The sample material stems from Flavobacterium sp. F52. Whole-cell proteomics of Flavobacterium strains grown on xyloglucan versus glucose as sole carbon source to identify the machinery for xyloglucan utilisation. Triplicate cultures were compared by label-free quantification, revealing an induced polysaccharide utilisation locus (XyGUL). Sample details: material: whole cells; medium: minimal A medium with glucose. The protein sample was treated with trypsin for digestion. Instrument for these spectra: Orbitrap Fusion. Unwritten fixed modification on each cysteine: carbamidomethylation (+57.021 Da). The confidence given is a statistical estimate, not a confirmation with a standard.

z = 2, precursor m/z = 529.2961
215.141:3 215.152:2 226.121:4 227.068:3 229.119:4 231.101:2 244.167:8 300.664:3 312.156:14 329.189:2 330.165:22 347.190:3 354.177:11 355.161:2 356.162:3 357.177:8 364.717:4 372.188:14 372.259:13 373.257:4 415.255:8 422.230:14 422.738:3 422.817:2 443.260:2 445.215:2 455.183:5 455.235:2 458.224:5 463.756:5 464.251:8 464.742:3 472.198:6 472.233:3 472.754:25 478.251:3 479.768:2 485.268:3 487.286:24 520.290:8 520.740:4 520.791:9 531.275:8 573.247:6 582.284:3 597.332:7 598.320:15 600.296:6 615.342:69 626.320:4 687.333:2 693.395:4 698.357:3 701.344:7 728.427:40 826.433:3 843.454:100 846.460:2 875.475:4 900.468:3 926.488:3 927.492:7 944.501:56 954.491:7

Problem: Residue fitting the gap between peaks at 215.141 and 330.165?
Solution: Gap: 115.024 | Match: aspartate (D) | Residue mass: 115.027

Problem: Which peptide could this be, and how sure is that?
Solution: LTDIQDKPK (confident)

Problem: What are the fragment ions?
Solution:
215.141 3 b2
215.152 2 unassigned
226.121 4 unassigned
227.068 3 unassigned
229.119 4 internal DI
231.101 2 unassigned
244.167 8 y2
300.664 3 unassigned
312.156 14 b3-H2O
329.189 2 unassigned
330.165 22 b3
347.190 3 unassigned
354.177 11 unassigned
355.161 2 unassigned
356.162 3 unassigned
357.177 8 internal DIQ
364.717 4 y6 2+
372.188 14 internal QDK
372.259 13 y3
373.257 4 unassigned
415.255 8 unassigned
422.230 14 y7 2+
422.738 3 unassigned
422.817 2 unassigned
443.260 2 unassigned
445.215 2 unassigned
455.183 5 unassigned
455.235 2 unassigned
458.224 5 internal TDIQ
463.756 5 unassigned
464.251 8 unassigned
464.742 3 unassigned
472.198 6 unassigned
472.233 3 unassigned
472.754 25 y8 2+
478.251 3 unassigned
479.768 2 unassigned
485.268 3 internal IQDK
487.286 24 y4
520.290 8 prec-H2O 2+
520.740 4 unassigned
520.791 9 prec-H2O 2+ iso1
531.275 8 unassigned
573.247 6 unassigned
582.284 3 unassigned
597.332 7 y5-H2O
598.320 15 y5-NH3
600.296 6 unassigned
615.342 69 y5
626.320 4 unassigned
687.333 2 unassigned
693.395 4 unassigned
698.357 3 unassigned
701.344 7 unassigned
728.427 40 y6
826.433 3 y7-NH3
843.454 100 y7
846.460 2 unassigned
875.475 4 unassigned
900.468 3 unassigned
926.488 3 y8-H2O
927.492 7 unassigned
944.501 56 y8
954.491 7 unassigned

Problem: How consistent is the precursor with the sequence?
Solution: m/z (calc) = 529.2980; error = -3.7 ppm.

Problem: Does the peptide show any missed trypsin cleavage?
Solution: No missed sites.

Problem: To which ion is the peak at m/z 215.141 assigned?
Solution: At m/z 215.141 the ion is b2, which denotes the first 2 residues (LT), charge 1+.

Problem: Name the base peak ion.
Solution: That's y7 at m/z 843.454, in other words the last 7 residues (DIQDKPK), charge 1+.